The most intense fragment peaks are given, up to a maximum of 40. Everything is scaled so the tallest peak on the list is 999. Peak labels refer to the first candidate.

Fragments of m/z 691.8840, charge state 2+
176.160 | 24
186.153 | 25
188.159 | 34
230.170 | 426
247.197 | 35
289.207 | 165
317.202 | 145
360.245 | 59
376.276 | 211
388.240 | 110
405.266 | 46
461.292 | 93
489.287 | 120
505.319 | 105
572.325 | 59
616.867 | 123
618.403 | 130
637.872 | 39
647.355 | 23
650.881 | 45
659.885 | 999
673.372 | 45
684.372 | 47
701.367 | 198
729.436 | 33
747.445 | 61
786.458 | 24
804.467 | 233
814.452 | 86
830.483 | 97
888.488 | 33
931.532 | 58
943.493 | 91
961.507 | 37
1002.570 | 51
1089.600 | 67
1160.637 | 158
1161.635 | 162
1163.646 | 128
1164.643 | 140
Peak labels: 376.276 (y1 +K[TMT6plex]) | 505.319 (y2 +E) | 618.403 (y3 +L) | 747.445 (y4 +E) | 317.202 (b1 +[TMT6plex]-S) | 388.240 (b2 +A) | 489.287 (b3 +T) | 729.436 (y4-H2O) | 830.483 (y5-CH4SO) | 931.532 (y6-CH4SO) | 1002.570 (y7-CH4SO) | 572.325 (b4-CH4SO) | 701.367 (b5-CH4SO) | 814.452 (b6-CH4SO) | 943.493 (b7-CH4SO) | 289.207 (a1) | 360.245 (a2) | 461.292 (a3) | 659.885 (precursor-CH4SO(2+)) | 230.170 (intact tag)
Possible sequences:
1) [TMT6plex]-SATM[Oxidation]ELEK[TMT6plex]: 0.99
Calculated monoisotopic mass: 1381.7529 Da; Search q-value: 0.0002; Organism: Rattus norvegicus; Stretches of unproven order: none

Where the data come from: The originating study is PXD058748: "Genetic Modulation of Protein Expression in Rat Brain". The sample was taken from Rattus norvegicus. Protein digestion was performed with trypsin. Instrument: Orbitrap Fusion; fragmentation: HCD.